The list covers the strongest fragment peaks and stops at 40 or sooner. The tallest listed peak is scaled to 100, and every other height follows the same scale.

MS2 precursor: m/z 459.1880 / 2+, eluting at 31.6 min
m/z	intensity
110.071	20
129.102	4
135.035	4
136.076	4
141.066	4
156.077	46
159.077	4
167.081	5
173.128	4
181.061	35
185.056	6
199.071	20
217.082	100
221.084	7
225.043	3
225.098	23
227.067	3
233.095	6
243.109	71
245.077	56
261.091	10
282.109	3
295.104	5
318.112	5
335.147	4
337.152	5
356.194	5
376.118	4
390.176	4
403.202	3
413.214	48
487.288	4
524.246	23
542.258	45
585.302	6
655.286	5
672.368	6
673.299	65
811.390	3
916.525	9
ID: DEMEGISH
Assignment confidence: 0.99
PTMs: none; Calculated mass: 916.3596 Da; Precursor mass error: +2.0 ppm; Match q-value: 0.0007; Protein match: HEAT repeat-containing protein 3 (HEATR3, Q7Z4Q2); Position in protein: 325-332; Measured neutral mass: 916.361 Da; Residues whose order the peaks leave open: D1-E2
Fragment ions:
110.07	immonium H
156.08	y1
217.08	a2
225.10	y2-H2O
227.07	b2-H2O
233.10	internal EM-CO
243.11	y2
245.08	b2
261.09	internal EM
318.11	internal MEG
337.15	y6 2+
356.19	y3
376.12	b3
413.21	y4
524.25	y5-H2O
542.26	y5
655.29	y6-H2O
673.30	y6

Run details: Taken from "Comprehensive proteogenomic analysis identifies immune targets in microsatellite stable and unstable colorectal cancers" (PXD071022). Source organism: Homo sapiens. Enzyme: none (no digestion step). Instrument for these spectra: Orbitrap Ascend.